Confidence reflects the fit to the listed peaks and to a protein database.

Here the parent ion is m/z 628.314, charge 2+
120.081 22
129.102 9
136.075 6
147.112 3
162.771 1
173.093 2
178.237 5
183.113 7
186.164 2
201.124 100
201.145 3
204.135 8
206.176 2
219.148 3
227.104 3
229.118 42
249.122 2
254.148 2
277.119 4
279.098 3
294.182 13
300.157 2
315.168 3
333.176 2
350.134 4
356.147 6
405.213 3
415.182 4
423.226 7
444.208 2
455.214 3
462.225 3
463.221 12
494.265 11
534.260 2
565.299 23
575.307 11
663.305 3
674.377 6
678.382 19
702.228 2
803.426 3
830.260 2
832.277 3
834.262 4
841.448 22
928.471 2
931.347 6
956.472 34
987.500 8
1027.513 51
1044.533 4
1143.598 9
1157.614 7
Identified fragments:
201.124  a2
1027.513  y9
229.118  b2
956.472  y8
565.299  y5
120.081  Imm-F
841.448  y7
678.382  y6
294.182  y2
463.221  int(LADY)
494.265  y4
129.102  y1-H2O
423.226  y3
136.075  Imm-Y
277.119  int(EF)
415.182  b4
350.134  int(ADY)
279.098  int(DY)
147.112  y1
405.213  y3-H2O
300.157  b3
249.122  int(EF-CO)
Interpretation: DLADYIAAEFK, probability 0.99
Monoisotopic mass: 1254.6132 Da
Cleavages seen: 9 of 10
Source protein: Heat shock 70 kDa protein 14 (LOC113505648, A0A7E5WVR9)
Location: 232-242
Neutral mass: 1254.613 Da
Residues whose order the peaks leave open: D1-L2

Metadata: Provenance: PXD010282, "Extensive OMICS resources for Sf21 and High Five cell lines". The study's record names Spodoptera frugiperda and Trichoplusia ni. Recorded for this sample: strain: High Five; material: cells; extract: tryptic peptides, high pH reversed-phase prefractionated; method: MaxQuant Andromeda peak list, HCD FTMS. Enzyme used for proteolysis: trypsin. Multiply charged fragments may be listed at their singly charged m/z, since the data were charge-deconvoluted.